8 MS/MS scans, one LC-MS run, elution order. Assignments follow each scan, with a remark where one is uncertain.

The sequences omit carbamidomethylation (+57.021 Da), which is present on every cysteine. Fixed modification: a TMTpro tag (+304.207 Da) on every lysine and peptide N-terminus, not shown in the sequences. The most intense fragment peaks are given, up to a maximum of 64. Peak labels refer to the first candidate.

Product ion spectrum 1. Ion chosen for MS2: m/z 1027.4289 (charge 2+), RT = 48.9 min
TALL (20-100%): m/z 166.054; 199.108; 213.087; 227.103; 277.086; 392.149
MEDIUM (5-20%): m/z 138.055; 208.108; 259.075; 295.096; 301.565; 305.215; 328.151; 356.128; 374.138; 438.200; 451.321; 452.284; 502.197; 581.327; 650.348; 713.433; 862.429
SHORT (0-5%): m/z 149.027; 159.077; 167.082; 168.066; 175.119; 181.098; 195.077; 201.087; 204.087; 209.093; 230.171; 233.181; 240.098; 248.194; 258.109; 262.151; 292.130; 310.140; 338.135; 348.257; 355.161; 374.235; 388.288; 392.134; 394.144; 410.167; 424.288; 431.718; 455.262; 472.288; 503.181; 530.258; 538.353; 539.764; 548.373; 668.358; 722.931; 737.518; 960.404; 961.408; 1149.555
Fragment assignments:
| m/z | ion |
|---|---|
| 159.077 | int. AS |
| 166.054 | y1 |
| 199.108 | int. PE-CO |
| 201.087 | int. AE |
| 209.093 | int. PE-H2O |
| 213.087 | int. PD |
| 227.103 | int. PE |
| 240.098 | int. EQ-H2O |
| 258.109 | int. EQ |
| 277.086 | y2-H2O |
| 295.096 | y2 |
| 305.215 | tag ion |
| 328.151 | y3-CH4SO |
| 355.161 | int. EQP |
| 374.138 | y3-H2O |
| 392.149 | y3 |
| 424.288 | a1 |
| 452.284 | b1 |
| 502.197 | y4-H2O |
| 503.181 | y4-NH3 |
| 581.327 | b2 |
| 650.348 | b3-H3PO4 |
| 862.429 | b5-H3PO4 |
| 960.404 | b5 |
| 961.408 | b5+i |
Assignment: FES[Phospho]PDSQASAEQPEM[Oxidation] at M+1 (prob. 65%)

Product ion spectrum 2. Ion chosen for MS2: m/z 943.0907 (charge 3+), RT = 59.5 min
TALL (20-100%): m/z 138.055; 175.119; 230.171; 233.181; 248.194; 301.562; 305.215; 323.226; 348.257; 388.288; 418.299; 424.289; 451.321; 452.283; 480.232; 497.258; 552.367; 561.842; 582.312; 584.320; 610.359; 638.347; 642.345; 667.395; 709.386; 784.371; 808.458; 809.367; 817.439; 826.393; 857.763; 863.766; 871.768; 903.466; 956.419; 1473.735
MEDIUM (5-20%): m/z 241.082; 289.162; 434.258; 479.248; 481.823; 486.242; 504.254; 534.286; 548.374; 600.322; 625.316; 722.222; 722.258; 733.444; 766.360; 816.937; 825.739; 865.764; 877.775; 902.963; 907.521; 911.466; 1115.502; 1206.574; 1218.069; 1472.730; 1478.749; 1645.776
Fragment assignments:
| m/z | ion |
|---|---|
| 175.119 | y1 |
| 289.162 | y2 |
| 305.215 | tag ion |
| 424.289 | a1 |
| 452.283 | b1 |
| 610.359 | b9(2+) |
| 638.347 | b3 |
| 642.345 | y5-H3PO4 |
| 709.386 | b4 |
| 808.458 | b5 |
| 816.937 | b14(2+) |
| 817.439 | b14(2+)+i |
| 902.963 | b16(2+) |
| 903.466 | b16(2+)+i |
| 907.521 | b6 |
Assignment: FGEAVVVGRPGSGDGDS[Phospho]DQS[Phospho]RNR at M+1 (prob. 98%)
Formula: C103[13C]7H179N35[15N]2O46P2
Calculated mass: 2825.2456 Da
Share of listed intensity explained: 27%
Order taken from the database: G2-E3, V7-R9, P10-D14, G15-D16, S17-R21

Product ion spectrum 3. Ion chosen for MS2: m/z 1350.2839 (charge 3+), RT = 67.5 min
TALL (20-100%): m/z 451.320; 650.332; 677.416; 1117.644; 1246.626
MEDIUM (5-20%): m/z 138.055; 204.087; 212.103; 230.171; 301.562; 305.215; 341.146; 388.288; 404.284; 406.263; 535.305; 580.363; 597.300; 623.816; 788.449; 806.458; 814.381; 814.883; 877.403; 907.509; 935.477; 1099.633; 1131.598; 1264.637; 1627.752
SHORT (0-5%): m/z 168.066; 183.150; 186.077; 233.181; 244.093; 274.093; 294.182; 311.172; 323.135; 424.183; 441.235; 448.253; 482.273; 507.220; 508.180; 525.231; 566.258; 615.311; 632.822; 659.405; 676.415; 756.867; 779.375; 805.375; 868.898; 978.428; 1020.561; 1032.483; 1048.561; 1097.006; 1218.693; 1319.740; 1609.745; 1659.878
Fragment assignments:
| m/z | ion |
|---|---|
| 212.103 | int. PN |
| 244.093 | int. NE |
| 305.215 | tag ion |
| 311.172 | int. PVN |
| 323.135 | int. NEP-H2O |
| 341.146 | int. NEP |
| 406.263 | b1 |
| 441.235 | int. PLTE |
| 451.320 | y1 |
| 535.305 | b2 |
| 580.363 | y2 |
| 623.816 | b8-H3PO4(2+) |
| 650.332 | b3 |
| 659.405 | y3-H2O |
| 677.416 | y3 |
| 756.867 | b10-H3PO4(2+) |
| 779.375 | b4 |
| 788.449 | y4-H2O |
| 806.458 | y4 |
| 814.381 | b11-H3PO4(2+) |
| 814.883 | b11-H3PO4(2+)+i |
| 907.509 | y5 |
| 935.477 | b5 |
| 1020.561 | a6 |
| 1048.561 | b6 |
| 1099.633 | y7-H2O |
| 1117.644 | y7 |
| 1131.598 | b7-H3PO4 |
| 1218.693 | y8 |
| 1246.626 | b8-H3PO4 |
| 1319.740 | y9 |
| 1627.752 | b11-H3PO4 |
| 1659.878 | y12 |
Assignment: TEDERIT[Phospho]N[Deamidated]HEDGS[Phospho]PVNEPNETTPLTEPEK at M+1 (prob. 90%)
Formula: C151[13C]14H263N39[15N]4O70P2
Calculated mass: 4046.8168 Da
Share of listed intensity explained: 74%
Order taken from the database: T7-E17, P18-E20, P23-L24

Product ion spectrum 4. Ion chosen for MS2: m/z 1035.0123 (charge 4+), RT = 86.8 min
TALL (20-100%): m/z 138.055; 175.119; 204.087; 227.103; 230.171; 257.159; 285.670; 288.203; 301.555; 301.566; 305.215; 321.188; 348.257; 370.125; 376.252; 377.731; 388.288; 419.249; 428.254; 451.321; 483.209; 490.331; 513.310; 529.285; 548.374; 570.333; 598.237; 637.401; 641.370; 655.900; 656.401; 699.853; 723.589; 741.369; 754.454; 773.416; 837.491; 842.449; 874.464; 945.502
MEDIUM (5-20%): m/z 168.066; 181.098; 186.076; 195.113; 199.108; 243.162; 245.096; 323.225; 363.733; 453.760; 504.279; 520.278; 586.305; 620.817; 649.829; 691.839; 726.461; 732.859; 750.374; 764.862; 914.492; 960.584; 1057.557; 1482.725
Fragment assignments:
| m/z | ion |
|---|---|
| 175.119 | y1 |
| 181.098 | int. TP-H2O |
| 199.108 | int. TP |
| 227.103 | int. PE |
| 245.096 | int. PM[Oxidation] |
| 257.159 | b2(2+) |
| 285.670 | b3(2+) |
| 288.203 | y2 |
| 305.215 | tag ion |
| 321.188 | b4(2+) |
| 348.257 | a1 |
| 376.252 | b1 |
| 377.731 | b5(2+) |
| 419.249 | b6-H2O(2+) |
| 428.254 | b6(2+) |
| 490.331 | int. GK |
| 504.279 | y4 |
| 513.310 | b2 |
| 520.278 | b8-H2O(2+) |
| 529.285 | b8(2+) |
| 570.333 | b3 |
| 586.305 | b9(2+) |
| 620.817 | b10-H3PO4(2+) |
| 637.401 | int. FGK |
| 641.370 | b4 |
| 699.853 | b12-H3PO4(2+) |
| 726.461 | a5 |
| 750.374 | b13-H3PO4(2+) |
| 754.454 | b5 |
| 773.416 | y7 |
| 837.491 | b6-H2O |
| 874.464 | y8 |
| 945.502 | y9 |
| 1057.557 | b8 |
Assignment: AHGALTSDNS[Phospho]GTTLFGKPEPM[Oxidation]SSAEATPTASEIR at M+1 (prob. 75%); else AHGALTSDNSGT[Phospho]TLFGKPEPM[Oxidation]SSAEATPTASEIR at M+1 (prob. 15%)

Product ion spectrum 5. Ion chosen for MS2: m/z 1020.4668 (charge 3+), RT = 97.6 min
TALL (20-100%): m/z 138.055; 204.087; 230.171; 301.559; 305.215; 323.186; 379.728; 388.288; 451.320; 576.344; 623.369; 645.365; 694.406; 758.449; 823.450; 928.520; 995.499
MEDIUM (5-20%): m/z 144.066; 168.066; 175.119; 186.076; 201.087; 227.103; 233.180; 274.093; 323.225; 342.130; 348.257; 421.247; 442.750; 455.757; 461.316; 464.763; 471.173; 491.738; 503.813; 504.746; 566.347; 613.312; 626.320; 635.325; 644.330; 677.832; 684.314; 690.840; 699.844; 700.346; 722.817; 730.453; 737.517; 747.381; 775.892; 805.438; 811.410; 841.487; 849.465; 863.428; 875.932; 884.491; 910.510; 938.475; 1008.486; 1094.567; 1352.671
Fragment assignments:
| m/z | ion |
|---|---|
| 201.087 | int. AE |
| 227.103 | int. PE |
| 305.215 | tag ion |
| 323.186 | b3-H3PO4(2+) |
| 342.130 | int. PED |
| 379.728 | b4-H3PO4(2+) |
| 451.320 | y1 |
| 461.316 | b1 |
| 471.173 | int. PEDE |
| 566.347 | y2 |
| 576.344 | b2 |
| 623.369 | y3 |
| 645.365 | b3-H3PO4 |
| 684.314 | b9-H3PO4(2+) |
| 694.406 | y4 |
| 758.449 | b4-H3PO4 |
| 805.438 | y5-H2O |
| 823.450 | y5 |
| 938.475 | y6 |
| 995.499 | y7 |
| 1094.567 | y8 |
Assignment: RDS[Phospho]LTS[Phospho]PEDELGAEVGDEAGDK at M+1 (prob. 90%); else RDS[Phospho]LT[Phospho]SPEDELGAEVGDEAGDK at M+1 (prob. 10%)
Formula: C108[13C]14H200N28[15N]4O54P2
Calculated mass: 3057.3714 Da
Share of listed intensity explained: 50%
Order taken from the database: S3-E14

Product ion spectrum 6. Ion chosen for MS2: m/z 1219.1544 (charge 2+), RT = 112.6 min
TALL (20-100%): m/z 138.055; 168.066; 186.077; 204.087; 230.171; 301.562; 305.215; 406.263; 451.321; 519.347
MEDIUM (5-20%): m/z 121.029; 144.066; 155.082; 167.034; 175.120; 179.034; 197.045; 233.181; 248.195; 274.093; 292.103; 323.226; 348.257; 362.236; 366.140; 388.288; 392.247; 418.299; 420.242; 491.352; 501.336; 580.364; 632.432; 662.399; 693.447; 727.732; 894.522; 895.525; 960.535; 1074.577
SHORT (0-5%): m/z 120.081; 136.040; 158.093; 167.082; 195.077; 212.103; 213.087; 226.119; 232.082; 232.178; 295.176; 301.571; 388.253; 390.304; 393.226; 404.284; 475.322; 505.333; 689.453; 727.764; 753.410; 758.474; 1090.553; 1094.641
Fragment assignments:
| m/z | ion |
|---|---|
| 305.215 | tag ion |
| 406.263 | b1 |
| 451.321 | y1 |
| 491.352 | a2 |
| 501.336 | b2-H2O |
| 519.347 | b2 |
| 580.364 | y2 |
| 632.432 | b3 |
| 689.453 | b4 |
| 693.447 | y3 |
| 758.474 | b5-H3PO4 |
| 894.522 | y5 |
| 895.525 | y5+i |
| 960.535 | b7-H3PO4 |
| 1074.577 | b8-H3PO4 |
| 1094.641 | y7 |
Assignment: TLLGS[Phospho]SDNVATVSNIEK at M+1 (prob. 55%); else TLLGSS[Phospho]DNVATVSNIEK at M+1 (prob. 45%)

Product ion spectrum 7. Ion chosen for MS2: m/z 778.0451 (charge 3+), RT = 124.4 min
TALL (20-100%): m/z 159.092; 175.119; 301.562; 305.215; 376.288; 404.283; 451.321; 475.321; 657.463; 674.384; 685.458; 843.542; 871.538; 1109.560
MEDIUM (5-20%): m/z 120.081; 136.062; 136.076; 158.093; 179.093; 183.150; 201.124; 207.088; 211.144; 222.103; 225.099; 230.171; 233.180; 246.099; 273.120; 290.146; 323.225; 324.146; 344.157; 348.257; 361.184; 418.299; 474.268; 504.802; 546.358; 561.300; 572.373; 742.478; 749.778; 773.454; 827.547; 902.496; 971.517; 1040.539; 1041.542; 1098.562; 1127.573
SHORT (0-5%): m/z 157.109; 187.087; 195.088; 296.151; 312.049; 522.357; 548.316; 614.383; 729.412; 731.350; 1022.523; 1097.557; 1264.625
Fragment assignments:
| m/z | ion |
|---|---|
| 157.109 | y1-H2O |
| 158.093 | y1-NH3 |
| 159.092 | imm(W) |
| 175.119 | y1 |
| 183.150 | int. PL-CO |
| 201.124 | int. LS |
| 207.088 | int. HS-H2O |
| 211.144 | int. PL |
| 225.099 | int. HS |
| 273.120 | y2-NH3 |
| 290.146 | y2 |
| 296.151 | int. WH-CO |
| 305.215 | tag ion |
| 324.146 | int. WH |
| 344.157 | y3-NH3 |
| 361.184 | y3 |
| 376.288 | a1 |
| 404.283 | b1 |
| 474.268 | y4 |
| 475.321 | b2 |
| 504.802 | b6(2+) |
| 548.316 | b7(2+) |
| 561.300 | y5 |
| 572.373 | b3 |
| 657.463 | a4 |
| 674.384 | y6 |
| 685.458 | b4 |
| 773.454 | y7 |
| 843.542 | a5 |
| 871.538 | b5 |
| 902.496 | y8 |
| 971.517 | y9-H3PO4 |
Assignment: VAPLWHSS[Phospho]S[Phospho]EVLSLADR at M+1 (prob. 80%); else VAPLWHS[Phospho]SS[Phospho]EVLSLADR at M+1 (prob. 15%)

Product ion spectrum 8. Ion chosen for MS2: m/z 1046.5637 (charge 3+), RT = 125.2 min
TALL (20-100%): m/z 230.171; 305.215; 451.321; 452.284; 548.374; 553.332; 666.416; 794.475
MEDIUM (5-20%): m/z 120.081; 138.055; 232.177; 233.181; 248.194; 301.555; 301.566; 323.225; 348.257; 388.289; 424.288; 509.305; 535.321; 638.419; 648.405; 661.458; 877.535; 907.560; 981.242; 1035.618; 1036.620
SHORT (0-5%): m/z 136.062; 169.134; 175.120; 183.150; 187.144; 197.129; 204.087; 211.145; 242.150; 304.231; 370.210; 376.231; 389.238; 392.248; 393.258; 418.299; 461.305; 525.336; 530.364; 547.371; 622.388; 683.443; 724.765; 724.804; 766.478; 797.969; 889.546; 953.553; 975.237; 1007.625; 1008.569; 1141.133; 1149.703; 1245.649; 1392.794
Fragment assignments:
| m/z | ion |
|---|---|
| 120.081 | imm(F) |
| 183.150 | int. LP-CO |
| 211.145 | int. LP |
| 242.150 | int. IQ |
| 305.215 | tag ion |
| 370.210 | int. QLQ |
| 424.288 | a1 |
| 451.321 | y1 |
| 452.284 | b1 |
| 525.336 | a2 |
| 530.364 | y2-H2O |
| 535.321 | b2-H2O |
| 548.374 | y2 |
| 553.332 | b2 |
| 638.419 | a3 |
| 648.405 | b3-H2O |
| 661.458 | y3 |
| 666.416 | b3 |
| 766.478 | a4 |
| 794.475 | b4 |
| 797.969 | y9-H3PO4(2+) |
| 877.535 | y5 |
| 889.546 | b5-H2O |
| 907.560 | b5 |
| 1007.625 | a6 |
| 1035.618 | b6 |
| 1036.620 | b6+i |
Assignment: FTIQLQLS[Phospho]QKS[Phospho]SESELPK at M+2 (prob. 55%); else FTIQLQLS[Phospho]QKSS[Phospho]ESELPK at M+2 (prob. 40%)

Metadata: The sample was taken from Mus musculus. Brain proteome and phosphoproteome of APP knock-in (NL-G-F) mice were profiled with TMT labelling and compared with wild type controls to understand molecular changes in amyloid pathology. Conditions of this sample: material: brain. Digestion of the proteins employed trypsin. The peptide ions were fragmented by HCD; the mass spectrometer was Q Exactive HF.